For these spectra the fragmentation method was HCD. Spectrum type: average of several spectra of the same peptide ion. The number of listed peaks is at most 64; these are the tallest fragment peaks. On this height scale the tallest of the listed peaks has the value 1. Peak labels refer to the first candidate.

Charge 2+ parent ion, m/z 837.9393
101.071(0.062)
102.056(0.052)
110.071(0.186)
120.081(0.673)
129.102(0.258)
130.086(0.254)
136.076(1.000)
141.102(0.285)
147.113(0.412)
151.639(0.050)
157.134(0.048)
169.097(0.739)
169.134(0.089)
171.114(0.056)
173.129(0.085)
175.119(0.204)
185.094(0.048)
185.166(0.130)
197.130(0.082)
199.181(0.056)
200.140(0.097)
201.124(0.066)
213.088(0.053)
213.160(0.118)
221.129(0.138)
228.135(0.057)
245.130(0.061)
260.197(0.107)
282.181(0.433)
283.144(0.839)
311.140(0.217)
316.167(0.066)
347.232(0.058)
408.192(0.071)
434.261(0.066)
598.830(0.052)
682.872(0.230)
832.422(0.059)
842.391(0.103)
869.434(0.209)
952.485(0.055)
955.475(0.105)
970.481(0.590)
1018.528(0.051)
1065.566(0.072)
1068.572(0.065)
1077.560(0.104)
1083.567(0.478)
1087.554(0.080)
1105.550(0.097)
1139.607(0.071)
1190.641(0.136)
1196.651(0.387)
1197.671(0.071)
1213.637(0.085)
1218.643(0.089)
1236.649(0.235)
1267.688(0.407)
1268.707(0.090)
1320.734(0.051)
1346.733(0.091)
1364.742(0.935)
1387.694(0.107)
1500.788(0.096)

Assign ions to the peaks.
169.097,y1 +K-[Cation:Na]
282.181,y2 +L
869.434,y8
970.481,y9 +T
1083.567,y10 +L
1196.651,y11 +L
598.830,y11++
1267.688,y12 +A
1364.742,y13 +P
682.872,y13++
311.140,b2 +YF
408.192,b3 +P
1065.566,y10-H2O
1346.733,y13-H2O
283.144,a2
173.129,int. SL-CO
200.140,int. QV-CO
201.124,int. SL
228.135,int. QV
245.130,int. FP
316.167,int. FPA
101.071,imm. Q
102.056,imm. E
120.081,imm. F
136.076,imm. Y
1197.671,y11 13C
1268.707,y12 13C

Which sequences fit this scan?
1) YFPALLTGEQVSSLK, carrying a sodium ion in place of a proton (+21.982 Da) at an undetermined site (0.99)

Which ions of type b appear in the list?
b2 and b3.

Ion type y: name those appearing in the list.
y1, y2, y8, y9, y10, y11, y12 and y13.

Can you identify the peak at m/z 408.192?
The signal at m/z 408.192 is annotated b3: the first 3 residues (YFP), charge 1+.

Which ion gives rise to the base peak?
The peak at m/z 136.076 is assigned to imm. Y, which represents the immonium ion of tyrosine.